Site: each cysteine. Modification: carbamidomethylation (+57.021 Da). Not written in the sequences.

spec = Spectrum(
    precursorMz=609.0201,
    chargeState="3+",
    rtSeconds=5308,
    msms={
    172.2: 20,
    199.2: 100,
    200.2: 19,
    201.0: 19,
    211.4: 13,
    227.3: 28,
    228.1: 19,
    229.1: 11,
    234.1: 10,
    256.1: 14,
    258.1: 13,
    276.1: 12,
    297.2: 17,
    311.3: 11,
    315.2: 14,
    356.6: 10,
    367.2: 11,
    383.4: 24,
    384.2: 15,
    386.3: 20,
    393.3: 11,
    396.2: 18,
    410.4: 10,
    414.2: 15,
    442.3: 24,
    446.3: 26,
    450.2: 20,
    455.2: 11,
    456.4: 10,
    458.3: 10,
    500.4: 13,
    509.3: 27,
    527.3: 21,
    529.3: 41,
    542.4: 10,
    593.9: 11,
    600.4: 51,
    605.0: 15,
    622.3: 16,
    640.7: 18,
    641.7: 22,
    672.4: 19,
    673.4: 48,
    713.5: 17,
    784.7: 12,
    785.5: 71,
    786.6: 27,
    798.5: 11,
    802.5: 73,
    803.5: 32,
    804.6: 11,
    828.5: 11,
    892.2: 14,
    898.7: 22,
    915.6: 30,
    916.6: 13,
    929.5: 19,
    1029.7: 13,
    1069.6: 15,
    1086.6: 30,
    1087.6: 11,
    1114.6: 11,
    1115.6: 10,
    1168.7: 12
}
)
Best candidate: LISAVGVVGNIENLGLEK
Match confidence: secure, 99%
Modified residues: none
Monoisotopic mass: 1824.0357 Da
Mass error: +1.5 ppm
Intensity explained: 42%
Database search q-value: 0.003
Order taken from the database: S3-V8, N13-L14, G15-L16, E17-K18
Annotation: 276.1 -> y2, 446.3 -> y4, 673.4 -> y6, 802.5 -> y7, 915.6 -> y8, 458.3 -> y8++, 1029.7 -> y9, 1086.6 -> y10, 227.3 -> b2, 542.4 -> y5-NH3, 785.5 -> y7-NH3, 1069.6 -> y10-NH3, 367.2 -> b4-H2O, 199.2 -> a2, 786.6 -> y7-NH3 13C, 803.5 -> y7 13C, 916.6 -> y8 13C, 1087.6 -> y10 13C

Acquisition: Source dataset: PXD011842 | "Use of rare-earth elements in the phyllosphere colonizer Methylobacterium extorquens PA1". The specimen is from Methylorubrum extorquens PA1. The study examines how rare-earth elements such as La3+ regulate methanol dehydrogenases and other proteins in the phyllosphere bacterium Methylobacterium extorquens PA1. Proteomes of bacteria recovered from Arabidopsis thaliana leaves (in planta) were compared with those of bacteria grown on plates, and La3+-regulated proteins were identified in defined media. Cells lysed in 8 M urea by sonication, reduced with TCEP, alkylated with iodoacetamide, trypsin-digested, C18-desalted; nanoLC on a 50 cm EASY-Spray C18 column, Orbitrap Fusion DDA top-speed with HCD and ion-trap MS2. Protease used: trypsin. Fragmentation was carried out by HCD, with Orbitrap Fusion as the instrument. Fragment m/z values are accurate only to about 0.5.